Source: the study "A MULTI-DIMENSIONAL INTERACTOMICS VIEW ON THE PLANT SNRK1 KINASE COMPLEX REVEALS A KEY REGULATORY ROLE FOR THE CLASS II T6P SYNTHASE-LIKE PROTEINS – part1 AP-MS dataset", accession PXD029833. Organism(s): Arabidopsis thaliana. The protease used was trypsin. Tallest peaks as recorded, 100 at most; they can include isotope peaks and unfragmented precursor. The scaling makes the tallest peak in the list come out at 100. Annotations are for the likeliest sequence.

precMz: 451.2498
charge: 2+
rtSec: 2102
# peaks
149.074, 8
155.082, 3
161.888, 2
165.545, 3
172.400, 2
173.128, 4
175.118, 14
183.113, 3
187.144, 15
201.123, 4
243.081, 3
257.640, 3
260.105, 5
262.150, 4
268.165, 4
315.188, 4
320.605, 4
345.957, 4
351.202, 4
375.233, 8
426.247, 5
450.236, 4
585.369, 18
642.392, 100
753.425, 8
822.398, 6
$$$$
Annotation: 155.082 int(GP), 173.128 int(IS-CO), 175.118 y1, 183.113 int(IS-H2O), 201.123 int(IS), 243.081 b2-NH3, 260.105 b2, 262.150 y2, 268.165 int(GPI), 375.233 y3, 585.369 y5, 642.392 y6, 753.425 y7-NH3
Peptide call: MQGPIISR, 99%
Precursor mass error: -0.1 ppm
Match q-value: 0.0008
Observed mass: 900.485 Da